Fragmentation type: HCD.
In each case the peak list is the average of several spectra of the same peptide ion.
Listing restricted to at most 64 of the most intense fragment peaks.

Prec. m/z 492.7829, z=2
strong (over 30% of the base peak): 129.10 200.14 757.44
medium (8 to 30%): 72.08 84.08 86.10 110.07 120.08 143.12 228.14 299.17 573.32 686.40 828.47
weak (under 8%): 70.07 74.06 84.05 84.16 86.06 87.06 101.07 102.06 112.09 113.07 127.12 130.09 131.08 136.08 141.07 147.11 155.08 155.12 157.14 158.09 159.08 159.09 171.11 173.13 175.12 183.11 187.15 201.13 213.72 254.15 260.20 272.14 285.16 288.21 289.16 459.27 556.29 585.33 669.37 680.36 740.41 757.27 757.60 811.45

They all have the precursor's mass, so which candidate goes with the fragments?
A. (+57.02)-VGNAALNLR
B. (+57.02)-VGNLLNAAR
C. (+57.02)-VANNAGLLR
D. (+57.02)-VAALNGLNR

D ((+57.02)-VAALNGLNR).

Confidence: secure, 99%
Peak assignments: 129.10 a_1, 200.14 a_2, 757.44 y_7, 228.14 b_2, 828.47 y_8, 86.10 imm. L/I, 573.32 y_5, 686.40 y_6, 299.17 b_3, 72.08 imm. V, 143.12 int(GL-28), 175.12 y_1, 459.27 y_4, 740.41 y_7-17, 272.14 y_2-17, 556.29 y_5-17, 171.11 int(GL), 669.37 y_6-17, 87.06 imm. N, 158.09 y_1-17, 285.16 int(LNG), 289.16 y_2, 112.09 imm. R-17, 811.45 y_8-17